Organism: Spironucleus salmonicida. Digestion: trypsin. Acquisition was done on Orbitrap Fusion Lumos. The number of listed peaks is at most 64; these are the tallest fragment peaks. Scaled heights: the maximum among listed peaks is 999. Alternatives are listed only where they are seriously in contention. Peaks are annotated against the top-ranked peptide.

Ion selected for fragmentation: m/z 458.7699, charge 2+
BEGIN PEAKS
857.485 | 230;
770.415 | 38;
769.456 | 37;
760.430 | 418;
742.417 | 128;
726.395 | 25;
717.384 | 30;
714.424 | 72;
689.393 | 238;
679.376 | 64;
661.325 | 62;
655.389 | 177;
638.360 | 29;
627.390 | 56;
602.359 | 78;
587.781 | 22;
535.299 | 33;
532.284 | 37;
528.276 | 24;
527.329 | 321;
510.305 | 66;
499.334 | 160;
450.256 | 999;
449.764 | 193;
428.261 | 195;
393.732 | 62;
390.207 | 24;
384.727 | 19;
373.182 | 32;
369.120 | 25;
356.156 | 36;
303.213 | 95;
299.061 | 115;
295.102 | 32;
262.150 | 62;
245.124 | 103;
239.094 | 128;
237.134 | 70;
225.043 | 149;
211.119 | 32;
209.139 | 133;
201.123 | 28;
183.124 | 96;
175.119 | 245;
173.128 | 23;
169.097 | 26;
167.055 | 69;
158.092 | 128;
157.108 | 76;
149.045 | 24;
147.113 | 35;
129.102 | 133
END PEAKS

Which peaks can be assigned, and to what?
175.12 is y1, 262.15 is y2, 390.21 is y3, 602.36 is y5, 689.39 is y6, 760.43 is y7, 428.26 is b4, 527.33 is b5, 655.39 is b6, 742.42 is b7, 157.11 is y1-H2O, 158.09 is y1-NH3, 245.12 is y2-NH3, 373.18 is y3-NH3, 211.12 is b2-NH3, 510.31 is b5-NH3, 638.36 is b6-NH3, 499.33 is a5, 627.39 is a6, 714.42 is a7, 449.76 is parent-H2O(2+), 450.26 is parent-NH3(2+), 173.13 is int SL-CO, 201.12 is int SL

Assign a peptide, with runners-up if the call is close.
RASLVQSR [almost certain, 99%]

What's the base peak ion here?
m/z 450.256 = parent-NH3(2+); the whole peptide after loss of ammonia.